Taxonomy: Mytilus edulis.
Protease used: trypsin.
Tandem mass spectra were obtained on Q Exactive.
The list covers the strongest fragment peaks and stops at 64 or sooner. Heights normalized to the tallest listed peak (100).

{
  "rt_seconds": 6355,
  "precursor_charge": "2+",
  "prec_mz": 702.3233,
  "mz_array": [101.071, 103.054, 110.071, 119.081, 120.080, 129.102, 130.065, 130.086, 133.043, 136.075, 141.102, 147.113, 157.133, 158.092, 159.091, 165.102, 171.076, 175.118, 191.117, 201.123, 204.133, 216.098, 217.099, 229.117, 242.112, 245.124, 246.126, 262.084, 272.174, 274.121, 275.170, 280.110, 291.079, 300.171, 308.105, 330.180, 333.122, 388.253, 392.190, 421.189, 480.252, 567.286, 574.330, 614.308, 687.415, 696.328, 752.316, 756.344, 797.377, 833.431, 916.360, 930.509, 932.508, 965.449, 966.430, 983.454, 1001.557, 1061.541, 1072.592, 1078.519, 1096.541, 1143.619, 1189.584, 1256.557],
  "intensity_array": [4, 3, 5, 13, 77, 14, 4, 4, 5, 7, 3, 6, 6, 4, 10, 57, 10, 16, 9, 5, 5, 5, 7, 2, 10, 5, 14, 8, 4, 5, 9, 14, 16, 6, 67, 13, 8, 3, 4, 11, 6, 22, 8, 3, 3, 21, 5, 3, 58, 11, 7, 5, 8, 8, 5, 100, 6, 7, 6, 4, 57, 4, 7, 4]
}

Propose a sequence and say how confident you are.
FC[+57.0215]IWTESAFSR
ID confidence: confident

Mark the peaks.
175.12 [y1], 480.25 [y4], 567.29 [y5], 696.33 [y6], 797.38 [y7], 983.45 [y8], 1096.54 [y9], 1256.56 [y10], 308.11 [b2], 421.19 [b3], 158.09 [y1-NH3], 245.12 [y2-NH3], 392.19 [y3-NH3], 965.45 [y8-H2O], 966.43 [y8-NH3], 1078.52 [y9-H2O], 280.11 [a2], 246.13 [int(C[+57.0215]I-CO)], 272.17 [int(IW-CO)], 274.12 [int(C[+57.0215]I)], 300.17 [int(IW)], 120.08 [immonium F], 133.04 [immonium C(cam)], 159.09 [immonium W]

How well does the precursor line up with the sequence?
The calculated m/z equals 702.3243; accordingly, the error equals -1.4 ppm.

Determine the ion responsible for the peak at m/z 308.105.
mz=308.105; ion=b2; description=the first 2 residues (FC), charge 1+

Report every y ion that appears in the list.
y1, y4, y5, y6, y7, y8, y9 and y10.